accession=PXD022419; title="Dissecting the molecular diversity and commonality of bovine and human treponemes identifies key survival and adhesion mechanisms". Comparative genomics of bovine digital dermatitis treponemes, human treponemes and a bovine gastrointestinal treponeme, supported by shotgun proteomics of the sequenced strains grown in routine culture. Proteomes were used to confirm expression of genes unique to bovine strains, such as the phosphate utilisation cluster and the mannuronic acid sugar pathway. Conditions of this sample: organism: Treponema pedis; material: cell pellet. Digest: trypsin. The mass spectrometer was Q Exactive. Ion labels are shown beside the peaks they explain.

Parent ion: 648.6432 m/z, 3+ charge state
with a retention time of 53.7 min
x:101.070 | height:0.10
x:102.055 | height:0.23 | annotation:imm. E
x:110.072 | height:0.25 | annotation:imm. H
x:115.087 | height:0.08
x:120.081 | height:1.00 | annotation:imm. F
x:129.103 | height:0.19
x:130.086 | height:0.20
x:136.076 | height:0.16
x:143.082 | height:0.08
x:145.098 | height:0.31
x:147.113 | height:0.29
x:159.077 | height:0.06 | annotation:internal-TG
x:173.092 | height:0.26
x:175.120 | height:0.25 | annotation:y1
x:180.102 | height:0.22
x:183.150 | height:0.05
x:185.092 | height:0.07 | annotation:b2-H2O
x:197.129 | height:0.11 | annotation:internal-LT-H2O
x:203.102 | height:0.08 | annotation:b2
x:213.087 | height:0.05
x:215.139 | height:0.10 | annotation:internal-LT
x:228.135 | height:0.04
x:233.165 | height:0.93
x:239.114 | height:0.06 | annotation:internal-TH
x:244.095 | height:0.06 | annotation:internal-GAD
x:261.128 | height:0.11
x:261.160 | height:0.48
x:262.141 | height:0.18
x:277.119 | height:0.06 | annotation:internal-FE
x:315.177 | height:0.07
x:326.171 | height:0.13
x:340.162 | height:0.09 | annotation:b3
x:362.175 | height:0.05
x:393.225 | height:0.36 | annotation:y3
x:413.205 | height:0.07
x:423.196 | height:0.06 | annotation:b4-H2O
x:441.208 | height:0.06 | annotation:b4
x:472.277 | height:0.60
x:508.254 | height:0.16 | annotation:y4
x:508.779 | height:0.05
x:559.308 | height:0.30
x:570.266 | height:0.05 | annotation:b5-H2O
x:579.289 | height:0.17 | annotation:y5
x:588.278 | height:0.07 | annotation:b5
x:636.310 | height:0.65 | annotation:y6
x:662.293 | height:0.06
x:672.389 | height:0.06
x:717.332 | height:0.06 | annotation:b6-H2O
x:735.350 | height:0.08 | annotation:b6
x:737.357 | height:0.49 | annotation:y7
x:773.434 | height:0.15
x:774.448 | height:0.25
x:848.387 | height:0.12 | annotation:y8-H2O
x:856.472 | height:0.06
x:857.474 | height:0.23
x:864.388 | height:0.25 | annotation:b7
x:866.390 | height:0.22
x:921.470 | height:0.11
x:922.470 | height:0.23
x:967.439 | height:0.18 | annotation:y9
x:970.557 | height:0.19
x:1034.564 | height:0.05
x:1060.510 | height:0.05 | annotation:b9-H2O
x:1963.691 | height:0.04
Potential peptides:
#1 TTHTFFELTETGADFAR	confident, 99%
Formula: C87H126N22O29; Calculated monoisotopic mass: 1942.9061 Da; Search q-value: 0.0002; Stretches of unproven order: T9-E10, F15-A16